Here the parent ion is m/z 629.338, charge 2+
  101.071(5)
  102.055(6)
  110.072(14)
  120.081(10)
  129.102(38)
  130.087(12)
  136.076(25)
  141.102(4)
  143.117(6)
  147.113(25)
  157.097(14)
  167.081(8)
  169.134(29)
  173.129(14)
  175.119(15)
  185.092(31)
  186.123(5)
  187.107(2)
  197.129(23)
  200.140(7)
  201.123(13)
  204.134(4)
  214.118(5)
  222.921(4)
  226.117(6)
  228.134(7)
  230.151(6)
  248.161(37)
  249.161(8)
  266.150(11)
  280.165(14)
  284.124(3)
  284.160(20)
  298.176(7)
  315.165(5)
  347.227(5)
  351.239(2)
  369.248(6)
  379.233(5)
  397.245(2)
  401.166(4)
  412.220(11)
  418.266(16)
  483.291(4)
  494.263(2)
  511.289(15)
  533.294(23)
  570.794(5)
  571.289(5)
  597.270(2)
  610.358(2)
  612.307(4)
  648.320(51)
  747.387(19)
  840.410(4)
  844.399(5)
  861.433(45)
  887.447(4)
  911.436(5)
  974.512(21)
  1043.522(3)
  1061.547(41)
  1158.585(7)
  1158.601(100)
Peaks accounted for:
immonium Q 101.071
immonium E 102.055
b2 187.107
b3 315.165
y3 347.227
b4 412.220
y4 418.266
y5 533.294
y11-H2O++ 570.794
y11-NH3++ 571.289
b6 612.307
b8 840.410
b9 911.436
y11 1158.601
Proposed sequence: VSQPAELDASKL [secure, 99%]
Molecular formula: C54H92N14O20 | Calculated mass: 1256.6612 Da | Share of listed intensity explained: 23% | Bonds covered: 8 of 11 | Observed mass: 1256.661 Da

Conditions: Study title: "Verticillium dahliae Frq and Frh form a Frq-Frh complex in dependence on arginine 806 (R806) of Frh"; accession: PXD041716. The sample was sourced from Verticillium dahliae JR2. The study tests whether the clock proteins Frq and Frh of the plant pathogenic fungus Verticillium dahliae form a complex, and whether this depends on arginine 806 of Frh. GFP pull-downs from strains expressing Frh-GFP or Frh(R806H)-GFP were compared with a wild-type control carrying free GFP, in three biological replicates. Experimental condition: strain: JR2; material: mycelium; medium: simulated xylem medium; time: 2 days; extract: GFP pull-down eluate. Digestion protease: trypsin. Instrument | Q Exactive HF. The peak lists were processed by MaxQuant, which moves fragments of known charge to their 1+ m/z.